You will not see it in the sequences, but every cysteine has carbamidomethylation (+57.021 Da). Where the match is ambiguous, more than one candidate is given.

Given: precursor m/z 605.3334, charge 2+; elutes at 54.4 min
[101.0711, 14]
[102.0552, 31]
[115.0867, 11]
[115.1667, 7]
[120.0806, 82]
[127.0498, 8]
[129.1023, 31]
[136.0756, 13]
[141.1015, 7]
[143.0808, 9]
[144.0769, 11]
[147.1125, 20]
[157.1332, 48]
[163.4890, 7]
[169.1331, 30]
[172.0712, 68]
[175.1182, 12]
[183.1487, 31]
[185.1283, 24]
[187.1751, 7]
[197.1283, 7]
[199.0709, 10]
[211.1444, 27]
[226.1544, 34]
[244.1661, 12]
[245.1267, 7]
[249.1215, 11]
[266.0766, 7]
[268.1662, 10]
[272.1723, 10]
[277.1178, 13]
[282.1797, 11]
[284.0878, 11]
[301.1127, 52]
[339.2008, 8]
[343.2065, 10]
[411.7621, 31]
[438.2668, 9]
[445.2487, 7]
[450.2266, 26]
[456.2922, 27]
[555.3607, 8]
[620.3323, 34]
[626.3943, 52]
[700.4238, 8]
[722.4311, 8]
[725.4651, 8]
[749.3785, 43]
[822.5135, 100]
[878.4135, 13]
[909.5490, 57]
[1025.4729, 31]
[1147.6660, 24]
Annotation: y1 +R at 175.1182, y2 +P at 272.1723, y3 +A at 343.2065, y4 +L at 456.2922, y5 +V at 555.3607, y6 +A at 626.3943, y7 +V at 725.4651, y8 +P at 822.5135, y8(2+) at 411.7621, y9 +S at 909.5490, b2 +NG at 172.0712, b3 +E at 301.1127, b3-17 at 284.0878, a2 at 144.0769, int PVA at 268.1662, int LAP at 282.1797, E immonium at 102.0552
Best match: NGESPVAVLAPR (prob. 99%)
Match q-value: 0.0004

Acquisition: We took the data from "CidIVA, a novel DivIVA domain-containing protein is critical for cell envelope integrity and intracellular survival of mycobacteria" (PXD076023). Protein digestion was performed with trypsin. Recorded with HCD fragmentation (instrument: orbitrap).